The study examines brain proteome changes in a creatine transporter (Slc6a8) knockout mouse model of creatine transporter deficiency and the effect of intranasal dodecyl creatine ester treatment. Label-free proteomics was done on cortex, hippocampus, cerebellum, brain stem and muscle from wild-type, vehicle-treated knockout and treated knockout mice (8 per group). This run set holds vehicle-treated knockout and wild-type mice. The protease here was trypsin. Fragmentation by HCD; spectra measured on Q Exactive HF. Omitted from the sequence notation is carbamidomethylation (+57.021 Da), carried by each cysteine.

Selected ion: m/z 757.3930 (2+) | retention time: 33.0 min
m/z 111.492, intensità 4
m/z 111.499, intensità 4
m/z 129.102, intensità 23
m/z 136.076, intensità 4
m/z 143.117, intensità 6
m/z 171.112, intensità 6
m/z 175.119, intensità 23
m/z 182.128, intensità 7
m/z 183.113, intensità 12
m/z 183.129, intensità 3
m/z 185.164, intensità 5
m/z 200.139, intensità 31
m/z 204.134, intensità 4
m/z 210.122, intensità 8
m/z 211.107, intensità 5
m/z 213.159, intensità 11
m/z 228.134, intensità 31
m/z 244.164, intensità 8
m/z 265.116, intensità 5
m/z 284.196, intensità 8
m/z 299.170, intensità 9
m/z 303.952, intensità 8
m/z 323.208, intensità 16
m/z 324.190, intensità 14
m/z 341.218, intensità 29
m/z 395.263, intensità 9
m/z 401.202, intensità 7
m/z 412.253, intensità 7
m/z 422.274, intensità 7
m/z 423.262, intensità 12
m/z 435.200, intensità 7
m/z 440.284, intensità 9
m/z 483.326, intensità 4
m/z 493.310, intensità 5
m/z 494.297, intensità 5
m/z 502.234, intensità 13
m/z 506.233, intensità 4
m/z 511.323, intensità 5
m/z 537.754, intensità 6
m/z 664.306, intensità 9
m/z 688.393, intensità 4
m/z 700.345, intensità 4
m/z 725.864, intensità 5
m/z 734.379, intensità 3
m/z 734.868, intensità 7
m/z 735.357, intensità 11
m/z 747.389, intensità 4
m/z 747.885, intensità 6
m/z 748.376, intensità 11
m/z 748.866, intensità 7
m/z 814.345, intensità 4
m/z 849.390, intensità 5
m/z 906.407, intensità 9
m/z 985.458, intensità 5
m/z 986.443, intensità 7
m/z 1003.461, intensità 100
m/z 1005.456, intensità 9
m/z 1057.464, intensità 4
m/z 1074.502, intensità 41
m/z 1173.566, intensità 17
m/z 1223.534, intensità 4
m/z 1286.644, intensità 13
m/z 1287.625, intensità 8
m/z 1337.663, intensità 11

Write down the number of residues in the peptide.
Length: 16 residues.

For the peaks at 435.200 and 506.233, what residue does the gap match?
Observed difference: 71.033. Matching residue: alanine (A). Residue mass: 71.037.

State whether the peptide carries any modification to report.
Modifications to report: none.

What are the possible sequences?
{"QVLVAPGNAGTACAGK": "99%"}

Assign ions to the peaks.
204.134 is y2 | 435.200 is y4 | 506.233 is y5 | 664.306 is y7 | 849.390 is y9 | 906.407 is y10 | 1003.461 is y11 | 502.234 is y11 2+ | 1074.502 is y12 | 537.754 is y12 2+ | 1173.566 is y13 | 1286.644 is y14 | 228.134 is b2 | 341.218 is b3 | 440.284 is b4 | 511.323 is b5 | 129.102 is y1-H2O | 985.458 is y11-H2O | 986.443 is y11-NH3 | 1057.464 is y12-NH3 | 210.122 is b2-H2O | 211.107 is b2-NH3 | 323.208 is b3-H2O | 324.190 is b3-NH3 | 422.274 is b4-H2O | 423.262 is b4-NH3 | 493.310 is b5-H2O | 494.297 is b5-NH3 | 200.139 is a2 | 483.326 is a5 | 143.117 is VA-CO internal | 171.112 is VA internal | 185.164 is VL-CO internal | 213.159 is VL internal | 284.196 is LVA internal

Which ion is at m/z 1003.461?
The peak at m/z 1003.461 comes from y11, that is, the last 11 residues (PGNAGTACAGK), charge 1+.

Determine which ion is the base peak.
The signal at m/z 1003.461 is annotated y11: the last 11 residues (PGNAGTACAGK), charge 1+.

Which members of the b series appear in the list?
b2, b3, b4 and b5.

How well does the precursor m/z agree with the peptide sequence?
m/z calculated: 757.3932. Resulting error: -0.3 ppm.